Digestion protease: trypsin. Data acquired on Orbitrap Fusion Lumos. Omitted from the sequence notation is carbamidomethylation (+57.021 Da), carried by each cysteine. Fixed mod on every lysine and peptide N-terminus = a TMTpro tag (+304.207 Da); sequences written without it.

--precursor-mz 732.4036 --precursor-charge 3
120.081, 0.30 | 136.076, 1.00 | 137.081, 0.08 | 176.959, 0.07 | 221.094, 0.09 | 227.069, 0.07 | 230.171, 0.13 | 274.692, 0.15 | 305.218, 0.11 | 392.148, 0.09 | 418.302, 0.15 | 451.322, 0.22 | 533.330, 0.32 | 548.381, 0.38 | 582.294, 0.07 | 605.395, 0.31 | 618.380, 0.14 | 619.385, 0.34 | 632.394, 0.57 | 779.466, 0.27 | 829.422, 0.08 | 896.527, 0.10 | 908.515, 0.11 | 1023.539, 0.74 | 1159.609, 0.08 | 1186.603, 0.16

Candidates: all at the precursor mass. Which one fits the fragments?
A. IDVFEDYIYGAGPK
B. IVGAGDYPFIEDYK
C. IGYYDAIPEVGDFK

A, peptide IDVFEDYIYGAGPK. The number of matched b and y ions is 12 for A, 2 for B and 2 for C.

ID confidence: 0.99
Marked peaks:
451.322 → y1 +K
548.381 → y2 +P
274.692 → y2 2+
605.395 → y3 +G
896.527 → y6 +YGA
418.302 → b1 +I
533.330 → b2 +D
632.394 → b3 +V
779.466 → b4 +F
908.515 → b5 +E
1023.539 → b6 +D
1186.603 → b7 +Y
221.094 → internal YG
392.148 → internal FED
120.081 → F immonium
136.076 → Y immonium
305.218 → tag ion
137.081 → Y immonium 13C